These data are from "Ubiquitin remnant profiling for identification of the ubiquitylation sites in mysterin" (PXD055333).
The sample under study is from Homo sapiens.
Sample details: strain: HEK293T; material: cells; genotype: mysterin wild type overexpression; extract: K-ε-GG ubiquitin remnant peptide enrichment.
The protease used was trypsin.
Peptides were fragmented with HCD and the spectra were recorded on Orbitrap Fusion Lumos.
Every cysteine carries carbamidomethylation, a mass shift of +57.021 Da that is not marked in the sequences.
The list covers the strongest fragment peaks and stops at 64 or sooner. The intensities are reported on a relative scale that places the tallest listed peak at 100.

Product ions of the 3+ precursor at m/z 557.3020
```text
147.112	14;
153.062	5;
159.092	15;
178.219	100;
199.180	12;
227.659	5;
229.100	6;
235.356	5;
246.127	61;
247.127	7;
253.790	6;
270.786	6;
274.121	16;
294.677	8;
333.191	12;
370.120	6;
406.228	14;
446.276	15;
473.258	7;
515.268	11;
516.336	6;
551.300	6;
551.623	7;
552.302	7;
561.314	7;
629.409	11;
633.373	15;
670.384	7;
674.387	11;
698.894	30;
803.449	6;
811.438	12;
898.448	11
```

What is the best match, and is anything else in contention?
{"CLMK[GG]VLHIDLWK": "99%"}

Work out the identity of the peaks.
147.112 y1; 159.092 Imm-W; 246.127 a2; 274.121 b2; 333.191 y2; 406.228 y6++; 446.276 y3; 473.258 internal MK[GG]V; 551.300 p-H2O+++; 551.623 p-NH3+++; 561.314 y4; 633.373 y9++; 674.387 y5; 698.894 y10++; 811.438 y6

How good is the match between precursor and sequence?
theoretical_mz=557.3021; error=-0.1 ppm.

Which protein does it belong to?
Cleavage stimulation factor subunit 3 (CSTF3, Q12996), residues 91 to 102.

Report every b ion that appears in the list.
b2.